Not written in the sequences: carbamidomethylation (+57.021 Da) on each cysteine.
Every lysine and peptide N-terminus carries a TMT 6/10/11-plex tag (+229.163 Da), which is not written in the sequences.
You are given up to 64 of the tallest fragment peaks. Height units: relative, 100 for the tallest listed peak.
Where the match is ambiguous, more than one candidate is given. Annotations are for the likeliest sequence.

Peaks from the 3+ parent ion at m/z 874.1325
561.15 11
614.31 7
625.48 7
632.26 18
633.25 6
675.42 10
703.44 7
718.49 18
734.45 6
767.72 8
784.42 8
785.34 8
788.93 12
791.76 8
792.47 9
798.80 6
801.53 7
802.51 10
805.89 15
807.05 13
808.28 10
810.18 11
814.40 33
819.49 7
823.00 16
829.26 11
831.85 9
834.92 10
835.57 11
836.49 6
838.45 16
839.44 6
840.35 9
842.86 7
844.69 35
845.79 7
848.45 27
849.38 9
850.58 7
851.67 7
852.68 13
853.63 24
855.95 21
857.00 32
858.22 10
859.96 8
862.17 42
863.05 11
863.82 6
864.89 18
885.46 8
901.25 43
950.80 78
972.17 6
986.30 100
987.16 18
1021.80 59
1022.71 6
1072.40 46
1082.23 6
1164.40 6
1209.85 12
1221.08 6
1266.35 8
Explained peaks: 561.15 (y5-H2O), 632.26 (y6-H2O), 633.25 (y6-H2O+i), 675.42 (b4), 703.44 (y7-H2O), 885.46 (b6), 901.25 (b15(2+)), 950.80 (b16(2+)), 986.30 (b17(2+)), 1021.80 (b18(2+)), 1072.40 (b19(2+)), 1209.85 (b21(2+)), 1266.35 (b22(2+))
Peptide call: AQFVPLPVSVSVEFAVAATDCIA
ID confidence: low, 60%
Observed mass: 2619.376 Da

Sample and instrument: Sampled organism(s): Rattus norvegicus. Experimental condition: strain: Han Wistar (RjHan:WI); time: 12 weeks on diet; diet: CDAA and CSAA animals mixed in one TMT plex. The protease here was trypsin. The mass spectrometer used was Orbitrap Fusion Lumos, with CID as the fragmentation method. Fragment masses are of low resolution, good to about 0.5 m/z.